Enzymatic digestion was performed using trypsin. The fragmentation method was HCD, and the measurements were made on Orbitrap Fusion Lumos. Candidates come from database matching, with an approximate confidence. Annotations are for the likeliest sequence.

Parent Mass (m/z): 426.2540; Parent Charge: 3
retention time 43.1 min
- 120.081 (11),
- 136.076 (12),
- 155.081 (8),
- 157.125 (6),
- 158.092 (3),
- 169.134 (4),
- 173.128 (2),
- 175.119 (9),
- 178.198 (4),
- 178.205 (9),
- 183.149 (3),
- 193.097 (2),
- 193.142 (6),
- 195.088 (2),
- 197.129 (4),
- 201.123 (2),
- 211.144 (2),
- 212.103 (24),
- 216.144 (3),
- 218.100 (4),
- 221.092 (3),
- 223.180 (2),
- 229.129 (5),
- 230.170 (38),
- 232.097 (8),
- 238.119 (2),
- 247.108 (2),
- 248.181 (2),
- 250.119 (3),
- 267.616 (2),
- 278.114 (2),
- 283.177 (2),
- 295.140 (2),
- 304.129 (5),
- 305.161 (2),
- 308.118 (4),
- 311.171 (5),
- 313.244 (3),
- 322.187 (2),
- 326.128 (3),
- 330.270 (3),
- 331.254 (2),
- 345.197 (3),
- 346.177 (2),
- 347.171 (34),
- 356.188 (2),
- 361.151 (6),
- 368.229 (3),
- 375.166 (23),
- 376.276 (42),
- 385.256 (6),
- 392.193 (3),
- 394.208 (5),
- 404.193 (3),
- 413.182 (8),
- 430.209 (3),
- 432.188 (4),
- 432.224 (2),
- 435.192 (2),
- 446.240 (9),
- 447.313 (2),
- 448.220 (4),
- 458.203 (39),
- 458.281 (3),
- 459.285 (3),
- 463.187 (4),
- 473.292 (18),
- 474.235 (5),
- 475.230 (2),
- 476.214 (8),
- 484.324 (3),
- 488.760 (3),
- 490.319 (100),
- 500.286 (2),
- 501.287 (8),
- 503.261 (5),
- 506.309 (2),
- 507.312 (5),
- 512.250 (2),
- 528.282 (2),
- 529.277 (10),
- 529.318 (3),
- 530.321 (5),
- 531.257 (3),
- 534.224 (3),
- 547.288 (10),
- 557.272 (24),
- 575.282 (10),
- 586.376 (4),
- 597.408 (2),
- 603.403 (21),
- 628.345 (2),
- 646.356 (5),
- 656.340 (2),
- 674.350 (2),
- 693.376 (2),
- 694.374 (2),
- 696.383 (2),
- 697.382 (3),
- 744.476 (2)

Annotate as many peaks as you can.
490.319 y2+ | 376.276 y1+ | 230.170 tag ion | 212.103 int(PGG) | 557.272 b6-H2O+ | 375.166 int(PGGY) | 603.403 y3+ | 473.292 y2-NH3+ | 136.076 imm. Y | 575.282 b6+ | 547.288 a6+ | 446.240 a5+ | 476.214 int(PGGYT) | 646.356 a7+ | 474.235 b5+ | 311.171 b4+ | 169.134 a2+ | 197.129 b2+ | 586.376 y3-NH3+ | 278.114 int(GGY) | 283.177 a4+ | 674.350 b7+ | 656.340 b7-H2O+

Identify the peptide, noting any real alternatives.
VPGGYTVINK(tmt) [0.99]